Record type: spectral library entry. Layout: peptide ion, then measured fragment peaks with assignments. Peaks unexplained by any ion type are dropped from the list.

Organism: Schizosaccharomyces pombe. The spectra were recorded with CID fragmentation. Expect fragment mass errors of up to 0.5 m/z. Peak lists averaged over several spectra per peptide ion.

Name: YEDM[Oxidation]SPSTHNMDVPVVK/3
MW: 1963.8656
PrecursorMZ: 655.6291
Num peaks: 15
265.20 77 a(2)
293.20 75 b(2)
442.30 80 y(4)
541.30 122 y(5)
542.30 28 y(5) iso1
555.30 28 b(4)
624.10 35 b(5)-H2O
662.60 82 y(12) 2+
706.10 210 y(13) 2+
712.90 45 b(12) 2+
779.70 117 y(14) 2+
828.10 134 y(15)-H2O 2+
837.20 999 y(15) 2+
860.50 30 b(15) 2+
901.70 147 y(16) 2+ or y(8)
P(correct): 0.99

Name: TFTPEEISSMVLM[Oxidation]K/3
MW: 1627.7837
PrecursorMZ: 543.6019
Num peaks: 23
221.20 143 a(2)
249.20 147 b(2)
406.40 249 y(7) 2+
409.80 127 b(7) 2+
444.30 206 b(8)-H2O 2+
453.20 138 b(8) 2+
487.80 156 b(9)-H2O 2+
506.30 469 y(4)
507.30 125 y(4) iso1
611.70 127 b(11) 2+
637.30 285 y(5)
640.50 150 y(11) 2+
668.30 105 b(12) 2+
687.40 223 b(6)-H2O
691.00 999 y(12) 2+
705.40 528 b(6)
724.40 486 y(6)
725.50 107 y(6) iso1
742.20 108 b(13) 2+
800.40 230 b(7)-H2O
811.40 394 y(7)
812.50 113 y(7) iso1
818.40 197 b(7)
P(correct): 0.99

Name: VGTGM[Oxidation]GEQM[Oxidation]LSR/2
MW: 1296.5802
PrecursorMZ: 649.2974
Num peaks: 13
262.20 101 y(2)
375.30 97 y(3)
492.50 53 y(8) 2+
521.00 81 y(9) 2+
522.20 108 y(4)
571.30 174 y(10) 2+
590.90 97 y(11)-H2O 2+
630.20 66 b(7)-H2O
640.50 999 precursor-H2O 2+
779.40 62 y(6)
836.40 338 y(7)
837.30 111 y(7) iso1
1040.50 95 y(9)
P(correct): 0.99